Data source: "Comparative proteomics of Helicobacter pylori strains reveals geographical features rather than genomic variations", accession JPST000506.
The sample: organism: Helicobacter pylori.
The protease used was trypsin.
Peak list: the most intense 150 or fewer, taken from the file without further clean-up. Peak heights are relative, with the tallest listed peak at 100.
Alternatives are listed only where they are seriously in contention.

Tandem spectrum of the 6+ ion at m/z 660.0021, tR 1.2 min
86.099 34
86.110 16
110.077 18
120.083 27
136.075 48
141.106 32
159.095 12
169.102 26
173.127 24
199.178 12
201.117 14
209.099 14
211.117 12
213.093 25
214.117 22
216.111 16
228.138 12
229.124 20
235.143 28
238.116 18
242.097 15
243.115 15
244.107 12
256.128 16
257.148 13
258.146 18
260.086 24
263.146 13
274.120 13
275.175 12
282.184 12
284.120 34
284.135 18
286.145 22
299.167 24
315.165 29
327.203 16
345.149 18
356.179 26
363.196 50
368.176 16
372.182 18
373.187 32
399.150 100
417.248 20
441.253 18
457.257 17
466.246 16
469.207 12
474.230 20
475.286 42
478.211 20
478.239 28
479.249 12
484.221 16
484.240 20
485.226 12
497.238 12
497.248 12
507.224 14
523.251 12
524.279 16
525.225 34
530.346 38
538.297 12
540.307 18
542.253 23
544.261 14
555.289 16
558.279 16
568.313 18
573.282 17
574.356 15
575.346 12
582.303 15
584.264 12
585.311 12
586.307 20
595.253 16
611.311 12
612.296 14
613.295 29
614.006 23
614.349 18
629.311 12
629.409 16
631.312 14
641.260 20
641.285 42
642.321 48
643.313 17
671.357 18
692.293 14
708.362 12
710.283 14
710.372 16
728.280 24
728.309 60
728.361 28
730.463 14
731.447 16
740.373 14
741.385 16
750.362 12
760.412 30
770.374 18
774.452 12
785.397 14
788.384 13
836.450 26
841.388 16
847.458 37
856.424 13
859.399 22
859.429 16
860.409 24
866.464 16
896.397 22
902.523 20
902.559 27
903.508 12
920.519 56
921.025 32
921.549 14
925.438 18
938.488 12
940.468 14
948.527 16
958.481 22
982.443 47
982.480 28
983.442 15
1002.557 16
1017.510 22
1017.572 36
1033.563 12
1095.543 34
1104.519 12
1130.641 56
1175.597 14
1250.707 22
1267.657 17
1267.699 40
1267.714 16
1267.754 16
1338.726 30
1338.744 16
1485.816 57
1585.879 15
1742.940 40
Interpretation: N(+0.98)GSITSVQAVYVPADDLTDPAPASVFAHLDATTVLNRK
Est. probability: 70%
Could also be: NGSITSVQ(+0.98)AVYVPADDLTDPAPASVFAHLDATTVLNRK 5%
Too few site-determining ions to place the modification firmly.
Annotated peaks under the best match: 86.10 (immonium L/I); 120.08 (immonium F); 136.08 (immonium Y); 238.12 (internal PAS-H2O); 256.13 (internal PAS); 258.15 (internal GSI); 260.09 (b3); 315.17 (internal SVQ); 327.20 (internal VLN); 399.15 (internal PADD); 530.35 (y4); 614.01 (y17+++); 629.41 (y5); 642.32 (b7-H2O); 730.46 (y6); 770.37 (b8-H2O); 788.38 (b8); 836.45 (y15++); 841.39 (b9-H2O); 856.42 (y24+++); 859.43 (b9); 902.56 (y8); 920.52 (y17++); 921.03 (y17++ isotope); 940.47 (b10-H2O); 958.48 (b10); 1017.57 (y9); 1104.52 (b11-NH3); 1130.64 (y10); 1250.71 (y11-NH3); 1267.71 (y11); 1338.74 (y12); 1485.82 (y13); 1742.94 (y16)